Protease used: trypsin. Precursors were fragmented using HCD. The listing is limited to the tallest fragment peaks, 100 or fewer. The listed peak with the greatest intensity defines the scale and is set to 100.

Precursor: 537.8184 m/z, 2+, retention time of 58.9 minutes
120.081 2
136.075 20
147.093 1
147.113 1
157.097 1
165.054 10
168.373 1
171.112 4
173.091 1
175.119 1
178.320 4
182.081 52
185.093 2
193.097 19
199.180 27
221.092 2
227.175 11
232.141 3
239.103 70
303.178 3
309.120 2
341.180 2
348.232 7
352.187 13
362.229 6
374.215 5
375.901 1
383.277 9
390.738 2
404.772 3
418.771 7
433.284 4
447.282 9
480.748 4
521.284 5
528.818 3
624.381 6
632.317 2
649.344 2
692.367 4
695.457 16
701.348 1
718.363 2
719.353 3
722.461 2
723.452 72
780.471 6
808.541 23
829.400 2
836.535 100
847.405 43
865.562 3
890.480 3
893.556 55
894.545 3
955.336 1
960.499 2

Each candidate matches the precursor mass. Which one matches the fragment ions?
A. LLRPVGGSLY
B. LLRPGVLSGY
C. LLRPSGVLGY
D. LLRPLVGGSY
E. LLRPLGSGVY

Chosen: C (LLRPSGVLGY). Number of matched b and y ions: 8 for A, 9 for B, 13 for C, 6 for D and 6 for E.

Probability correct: 0.99
What each peak is:
836.535	b8
723.452	b7
239.103	y2
893.556	b9
182.081	y1
199.180	a2
808.541	a8
136.075	imm Y
695.457	a7
352.187	y3
227.175	b2
447.282	b9 2+
383.277	b3
418.771	b8 2+
362.229	b7 2+
624.381	b6
692.367	y7
171.112	int LG
865.562	a9
528.818	precursor-H2O 2+
185.093	int PS
221.092	y2-H2O
341.180	int PSGV
157.097	int GV